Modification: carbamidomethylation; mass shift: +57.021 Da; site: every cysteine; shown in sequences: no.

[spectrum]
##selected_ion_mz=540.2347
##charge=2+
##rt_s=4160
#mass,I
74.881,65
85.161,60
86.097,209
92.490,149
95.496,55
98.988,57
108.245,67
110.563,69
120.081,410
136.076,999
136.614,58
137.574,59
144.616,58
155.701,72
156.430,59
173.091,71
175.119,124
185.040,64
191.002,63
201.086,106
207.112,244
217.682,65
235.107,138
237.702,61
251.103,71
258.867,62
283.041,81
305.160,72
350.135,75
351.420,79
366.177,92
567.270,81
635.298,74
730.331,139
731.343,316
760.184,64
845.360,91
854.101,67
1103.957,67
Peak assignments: 136.076: imm. Y, 120.081: imm. F, 207.112: a_2, 730.331: y_5, 235.107: b_2, 175.119: y_1, 845.360: y_6, 567.270: y_4, 350.135: b_3, 305.160: y_2-NH3
Proposed sequence: YADYNMFR (0.99)
Chemical formula: C49H66N12O14S; Precursor mass error: +0.6 ppm; Backbone bonds with an ion: 4 of 7

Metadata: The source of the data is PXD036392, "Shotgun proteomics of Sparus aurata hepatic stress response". Sample: Sparus aurata. The sample: material: liver; trial: overcrowding; time: 54 days. enzyme=trypsin. Analysis was carried out on Q Exactive.